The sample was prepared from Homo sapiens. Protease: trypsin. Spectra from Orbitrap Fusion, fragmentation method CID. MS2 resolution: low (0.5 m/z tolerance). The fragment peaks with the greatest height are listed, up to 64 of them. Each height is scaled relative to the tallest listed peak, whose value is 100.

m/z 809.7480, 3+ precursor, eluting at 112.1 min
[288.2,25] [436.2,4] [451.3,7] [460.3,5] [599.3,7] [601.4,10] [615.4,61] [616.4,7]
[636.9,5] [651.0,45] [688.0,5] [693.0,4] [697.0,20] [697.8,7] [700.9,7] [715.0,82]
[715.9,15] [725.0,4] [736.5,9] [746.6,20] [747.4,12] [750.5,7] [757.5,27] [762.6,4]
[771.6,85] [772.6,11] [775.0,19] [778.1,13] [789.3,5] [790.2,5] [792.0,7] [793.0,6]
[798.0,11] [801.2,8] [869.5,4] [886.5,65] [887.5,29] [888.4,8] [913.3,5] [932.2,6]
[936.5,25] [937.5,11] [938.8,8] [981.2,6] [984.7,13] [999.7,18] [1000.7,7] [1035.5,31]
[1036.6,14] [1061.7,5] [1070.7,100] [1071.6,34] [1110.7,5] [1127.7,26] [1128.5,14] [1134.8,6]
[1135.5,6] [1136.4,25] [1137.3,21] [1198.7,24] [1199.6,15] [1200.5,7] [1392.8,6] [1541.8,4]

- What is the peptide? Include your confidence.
  (tmtpro)-MEGGGAEVH(cam)AQLPSLEGDLR, 0.90

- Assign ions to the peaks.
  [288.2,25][y2] [436.2,4][b1] [451.3,7][?] [460.3,5][y4] [599.3,7][?] [601.4,10][?] [615.4,61][b9++] [616.4,7][?]
[636.9,5][?] [651.0,45][b10++] [688.0,5][y12-H2O++] [693.0,4][?] [697.0,20][y12++] [697.8,7][?] [700.9,7][?] [715.0,82][b11++]
[715.9,15][?] [725.0,4][?] [736.5,9][b5] [746.6,20][y13++] [747.4,12][?] [750.5,7][?] [757.5,27][?] [762.6,4][b12-H2O++]
[771.6,85][b12++] [772.6,11][?] [775.0,19][?] [778.1,13][?] [789.3,5][?] [790.2,5][?] [792.0,7][?] [793.0,6][?]
[798.0,11][?] [801.2,8][?] [869.5,4][y8-NH3] [886.5,65][y8] [887.5,29][y8 iso1] [888.4,8][?] [913.3,5][?] [932.2,6][y18++]
[936.5,25][b7] [937.5,11][b7 iso1] [938.8,8][?] [981.2,6][?] [984.7,13][b16++] [999.7,18][y9] [1000.7,7][y9 iso1] [1035.5,31][b8]
[1036.6,14][b8 iso1] [1061.7,5][b18-H2O++] [1070.7,100][b18++] [1071.6,34][?] [1110.7,5][y10-NH3] [1127.7,26][y10] [1128.5,14][y10 iso1] [1134.8,6][?]
[1135.5,6][?] [1136.4,25][?] [1137.3,21][?] [1198.7,24][y11] [1199.6,15][y11 iso1] [1200.5,7][?] [1392.8,6][y12] [1541.8,4][b12]

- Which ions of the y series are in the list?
  y2, y4, y8, y9, y10, y11, y12, y13 and y18.

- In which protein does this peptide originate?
  Neuroblast differentiation-associated protein AHNAK (AHNAK, Q09666), residues 5248 to 5267.